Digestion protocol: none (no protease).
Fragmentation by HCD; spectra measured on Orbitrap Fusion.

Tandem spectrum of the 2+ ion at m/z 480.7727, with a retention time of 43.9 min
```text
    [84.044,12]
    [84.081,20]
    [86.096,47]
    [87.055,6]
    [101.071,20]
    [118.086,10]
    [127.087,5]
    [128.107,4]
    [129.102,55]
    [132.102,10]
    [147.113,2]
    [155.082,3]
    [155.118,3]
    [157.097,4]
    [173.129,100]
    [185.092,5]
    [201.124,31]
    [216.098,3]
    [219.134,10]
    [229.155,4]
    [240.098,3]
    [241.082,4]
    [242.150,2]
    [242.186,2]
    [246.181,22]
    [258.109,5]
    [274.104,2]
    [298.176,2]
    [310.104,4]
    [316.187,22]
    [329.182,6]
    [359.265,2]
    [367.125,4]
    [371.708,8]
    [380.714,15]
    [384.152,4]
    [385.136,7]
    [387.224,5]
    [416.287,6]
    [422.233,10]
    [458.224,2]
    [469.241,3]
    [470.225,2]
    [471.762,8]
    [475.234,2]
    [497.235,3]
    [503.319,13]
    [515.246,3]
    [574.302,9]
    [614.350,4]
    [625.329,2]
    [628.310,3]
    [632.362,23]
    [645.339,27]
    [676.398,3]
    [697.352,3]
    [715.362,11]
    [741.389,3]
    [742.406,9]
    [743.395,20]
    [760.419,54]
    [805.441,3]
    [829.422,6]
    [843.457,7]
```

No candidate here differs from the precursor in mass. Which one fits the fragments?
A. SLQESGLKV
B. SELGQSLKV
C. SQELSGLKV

Result: A, SLQESGLKV.

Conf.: 99%
Interpreted peaks: 118.086: y1+ +V; 246.181: y2+ +K; 359.265: y3+ +L; 416.287: y4+ +G; 503.319: y5+ +S; 632.362: y6+ +E; 760.419: y7+ +Q; 380.714: y7++; 201.124: b2+ +SL; 329.182: b3+ +Q; 458.224: b4+ +E; 715.362: b7+ +SGL; 843.457: b8+ +K; 422.233: b8++; 229.155: y2-NH3+; 614.350: y6-H2O+; 742.406: y7-H2O+; 743.395: y7-NH3+; 371.708: y7-H2O++; 697.352: b7-H2O+; 173.129: a2+; 471.762: precursor-H2O++; 240.098: int QE-H2O; 242.150: int LQ; 242.186: int LK; 258.109: int QE; 274.104: int ESG; 84.044: Imm-E-H2O; 84.081: Imm-K-NH3; 86.096: Imm-L/I; 101.071: Imm-Q